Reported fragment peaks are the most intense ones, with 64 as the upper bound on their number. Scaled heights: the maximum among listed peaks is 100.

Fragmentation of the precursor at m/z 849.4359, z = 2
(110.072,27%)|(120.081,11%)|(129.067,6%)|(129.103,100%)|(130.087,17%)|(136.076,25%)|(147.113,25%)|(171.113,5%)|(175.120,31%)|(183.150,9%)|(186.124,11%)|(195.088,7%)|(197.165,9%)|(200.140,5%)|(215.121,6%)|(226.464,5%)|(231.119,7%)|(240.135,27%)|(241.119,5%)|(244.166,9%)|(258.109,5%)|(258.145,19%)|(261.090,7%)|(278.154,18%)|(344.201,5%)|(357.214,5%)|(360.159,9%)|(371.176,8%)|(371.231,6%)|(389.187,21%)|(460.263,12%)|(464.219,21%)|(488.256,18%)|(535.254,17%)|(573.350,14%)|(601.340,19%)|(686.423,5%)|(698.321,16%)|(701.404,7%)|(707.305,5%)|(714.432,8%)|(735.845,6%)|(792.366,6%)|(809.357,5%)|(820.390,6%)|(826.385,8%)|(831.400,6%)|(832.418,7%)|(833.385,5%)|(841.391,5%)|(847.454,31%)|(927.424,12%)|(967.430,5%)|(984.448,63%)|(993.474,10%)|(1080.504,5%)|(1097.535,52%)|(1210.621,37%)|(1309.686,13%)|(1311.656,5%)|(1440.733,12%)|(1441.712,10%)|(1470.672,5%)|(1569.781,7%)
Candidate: KEMVILGTQYAGEMK (0.99)
Chemical formula: C74H124N18O23S2
Calculated mass: 1696.8528 Da
Error: +2.6 ppm
Share of listed intensity explained: 72%
Bond coverage: 13 of 14
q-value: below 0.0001
Observed mass: 1696.857 Da
Ion assignments:
147.11 → y1+
278.15 → y2+
464.22 → y4+
535.25 → y5+
698.32 → y6+
826.39 → y7+
927.42 → y8+
984.45 → y9+
1097.54 → y10+
1210.62 → y11+
1309.69 → y12+
1440.73 → y13+
1569.78 → y14+
258.15 → b2+
389.19 → b3+
488.26 → b4+
601.34 → b5+
714.43 → b6+
129.10 → y1-H2O+
130.09 → y1-NH3+
809.36 → y7-NH3+
967.43 → y9-NH3+
1080.50 → y10-NH3+
240.14 → b2-H2O+
241.12 → b2-NH3+
371.18 → b3-H2O+
460.26 → a4+
573.35 → a5+
129.07 → AG internal
171.11 → LG internal
231.12 → MV internal
258.11 → AGE internal
261.09 → EM internal
344.20 → MVI internal
360.16 → EMV internal
136.08 → imm Y

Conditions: Cleaved with trypsin. The spectra were recorded with HCD fragmentation.